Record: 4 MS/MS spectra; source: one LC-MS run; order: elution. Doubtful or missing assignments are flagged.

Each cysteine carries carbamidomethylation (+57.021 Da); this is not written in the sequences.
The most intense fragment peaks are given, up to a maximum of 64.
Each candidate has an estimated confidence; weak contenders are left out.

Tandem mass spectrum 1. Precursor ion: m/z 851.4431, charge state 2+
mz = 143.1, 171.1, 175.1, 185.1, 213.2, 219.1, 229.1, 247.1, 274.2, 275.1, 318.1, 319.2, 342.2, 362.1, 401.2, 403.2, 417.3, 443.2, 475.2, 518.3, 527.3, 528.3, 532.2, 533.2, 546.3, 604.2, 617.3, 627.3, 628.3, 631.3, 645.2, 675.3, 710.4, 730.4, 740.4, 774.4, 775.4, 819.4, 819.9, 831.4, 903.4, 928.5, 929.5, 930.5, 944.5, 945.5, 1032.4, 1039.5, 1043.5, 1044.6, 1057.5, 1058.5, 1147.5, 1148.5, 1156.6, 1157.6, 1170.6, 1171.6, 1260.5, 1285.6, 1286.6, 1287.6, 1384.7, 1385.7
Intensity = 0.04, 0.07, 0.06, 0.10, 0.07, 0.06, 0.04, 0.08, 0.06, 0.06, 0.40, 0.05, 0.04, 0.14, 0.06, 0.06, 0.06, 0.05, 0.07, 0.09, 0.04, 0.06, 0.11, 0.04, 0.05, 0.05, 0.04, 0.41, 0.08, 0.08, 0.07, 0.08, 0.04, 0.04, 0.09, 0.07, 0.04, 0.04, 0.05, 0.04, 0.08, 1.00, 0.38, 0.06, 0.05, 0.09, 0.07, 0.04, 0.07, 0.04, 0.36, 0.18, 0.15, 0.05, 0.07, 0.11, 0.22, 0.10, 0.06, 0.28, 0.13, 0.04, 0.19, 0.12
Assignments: no assignments
Top hit: not identified

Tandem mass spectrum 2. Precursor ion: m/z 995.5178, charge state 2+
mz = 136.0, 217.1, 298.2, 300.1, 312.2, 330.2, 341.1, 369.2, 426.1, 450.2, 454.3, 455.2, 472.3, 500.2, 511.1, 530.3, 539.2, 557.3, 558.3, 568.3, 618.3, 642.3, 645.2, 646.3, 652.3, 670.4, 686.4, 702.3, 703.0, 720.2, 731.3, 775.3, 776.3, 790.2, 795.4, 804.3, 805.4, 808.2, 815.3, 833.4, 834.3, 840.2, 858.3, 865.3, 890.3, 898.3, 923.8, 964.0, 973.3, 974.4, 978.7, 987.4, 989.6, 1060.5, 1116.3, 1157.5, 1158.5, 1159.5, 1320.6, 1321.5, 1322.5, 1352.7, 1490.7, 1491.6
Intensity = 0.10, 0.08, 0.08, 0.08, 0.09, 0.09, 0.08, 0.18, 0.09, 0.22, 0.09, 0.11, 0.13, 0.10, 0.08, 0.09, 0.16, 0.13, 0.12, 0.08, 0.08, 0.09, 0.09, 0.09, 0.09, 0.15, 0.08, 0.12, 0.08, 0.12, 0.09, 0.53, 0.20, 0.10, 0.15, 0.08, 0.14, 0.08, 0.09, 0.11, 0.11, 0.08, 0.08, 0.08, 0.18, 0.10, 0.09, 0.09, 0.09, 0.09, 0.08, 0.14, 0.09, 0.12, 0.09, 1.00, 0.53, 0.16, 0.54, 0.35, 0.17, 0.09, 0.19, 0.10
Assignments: 450.2 y4+; 775.3 y7+; 890.3 y8+; 1060.5 y10+; 1157.5 y11+; 1320.6 y12+; 1490.7 y14+; 865.3 y16-H2O++; 539.2 b6-NH3+; 652.3 b7-NH3+; 815.3 b8-NH3+; 804.3 a8+; 136.0 imm(Y); 776.3 y7+ M+1; 1158.5 y11+ M+1; 1321.5 y12+ M+1; 1491.6 y14+ M+1
Top hit: GIAEKGIYPAVDPLDSTSR at M+1
Match confidence: fairly confident, 90%
Competing matches: -

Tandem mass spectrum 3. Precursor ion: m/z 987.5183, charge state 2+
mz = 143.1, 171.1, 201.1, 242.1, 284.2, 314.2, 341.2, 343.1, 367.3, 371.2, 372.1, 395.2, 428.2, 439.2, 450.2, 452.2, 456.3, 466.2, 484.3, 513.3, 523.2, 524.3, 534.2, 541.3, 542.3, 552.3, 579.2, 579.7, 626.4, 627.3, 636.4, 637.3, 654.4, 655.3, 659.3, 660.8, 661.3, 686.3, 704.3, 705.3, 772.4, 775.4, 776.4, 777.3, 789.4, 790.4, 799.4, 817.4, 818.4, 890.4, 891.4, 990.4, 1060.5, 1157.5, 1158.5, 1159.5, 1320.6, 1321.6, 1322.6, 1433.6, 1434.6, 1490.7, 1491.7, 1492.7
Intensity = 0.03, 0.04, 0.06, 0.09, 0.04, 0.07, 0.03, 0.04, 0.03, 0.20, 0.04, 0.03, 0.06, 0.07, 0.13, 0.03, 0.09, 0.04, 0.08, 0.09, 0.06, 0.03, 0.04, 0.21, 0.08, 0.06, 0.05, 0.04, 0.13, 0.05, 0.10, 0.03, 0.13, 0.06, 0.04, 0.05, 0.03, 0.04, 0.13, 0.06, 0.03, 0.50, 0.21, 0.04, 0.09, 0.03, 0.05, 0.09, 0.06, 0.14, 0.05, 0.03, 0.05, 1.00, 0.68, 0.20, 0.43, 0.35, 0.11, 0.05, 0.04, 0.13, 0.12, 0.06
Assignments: 450.2 y4+; 775.4 y7+; 890.4 y8+; 1060.5 y10+; 1157.5 y11+; 579.2 y11++; 1320.6 y12+; 660.8 y12++; 1433.6 y13+; 1490.7 y14+; 242.1 b3+; 371.2 b4+; 484.3 b5+; 541.3 b6+; 654.4 b7+; 817.4 b8+; 466.2 b5-H2O+; 523.2 b6-H2O+; 636.4 b7-H2O+; 799.4 b8-H2O+; 143.1 a2+; 343.1 a4+; 456.3 a5+; 513.3 a6+; 626.4 a7+; 789.4 a8+; 372.1 b4+ M+1; 542.3 b6+ M+1; 655.3 b7+ M+1; 776.4 y7+ M+1; 818.4 b8+ M+1; 891.4 y8+ M+1; 1158.5 y11+ M+1; 1321.6 y12+ M+1; 1434.6 y13+ M+1; 1491.7 y14+ M+1
Top hit: GIAELGIYPAVDPLDSSSR(+14.02)
Match confidence: tentative, 55%
Competing matches: GIAELGIYPAVDPLD(+14.02)SSSR (doubtful, 30%)

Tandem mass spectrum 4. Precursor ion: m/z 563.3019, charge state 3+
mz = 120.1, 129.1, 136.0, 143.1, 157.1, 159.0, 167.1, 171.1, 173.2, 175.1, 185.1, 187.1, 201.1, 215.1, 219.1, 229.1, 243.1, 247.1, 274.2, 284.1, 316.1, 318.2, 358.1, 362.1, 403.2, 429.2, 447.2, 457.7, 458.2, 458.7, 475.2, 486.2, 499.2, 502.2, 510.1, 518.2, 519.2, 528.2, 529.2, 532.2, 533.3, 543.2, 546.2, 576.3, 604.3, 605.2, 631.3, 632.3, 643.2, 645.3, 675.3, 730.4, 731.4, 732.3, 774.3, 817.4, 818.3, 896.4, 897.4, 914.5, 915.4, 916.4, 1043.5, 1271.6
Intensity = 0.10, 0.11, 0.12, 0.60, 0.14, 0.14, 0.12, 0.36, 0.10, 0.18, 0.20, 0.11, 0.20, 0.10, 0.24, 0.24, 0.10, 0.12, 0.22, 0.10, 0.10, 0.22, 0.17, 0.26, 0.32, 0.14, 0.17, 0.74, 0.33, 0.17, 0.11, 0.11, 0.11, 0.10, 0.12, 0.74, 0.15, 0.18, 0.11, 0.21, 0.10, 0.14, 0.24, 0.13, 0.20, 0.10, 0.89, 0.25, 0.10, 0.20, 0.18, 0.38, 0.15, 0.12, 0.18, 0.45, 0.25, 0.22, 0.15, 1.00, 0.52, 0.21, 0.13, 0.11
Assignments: no assignments
Top hit: not identified

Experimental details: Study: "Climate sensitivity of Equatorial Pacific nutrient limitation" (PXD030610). 100–120 l seawater filtered on 3 µm and 0.2 µm filters; SDS/HEPES extraction, magnetic bead (SP3) cleanup, trypsin digestion; C18 nanoLC, 100-min gradient, Orbitrap Fusion DDA with ion-trap MS/MS; label-free spectral counting. Recorded for this sample: organism: marine plankton community; material: filtered near-surface seawater particles. Protease for the digest: trypsin. Acquired on Orbitrap Fusion. Low-resolution MS/MS; allow 0.5 m/z on fragment masses.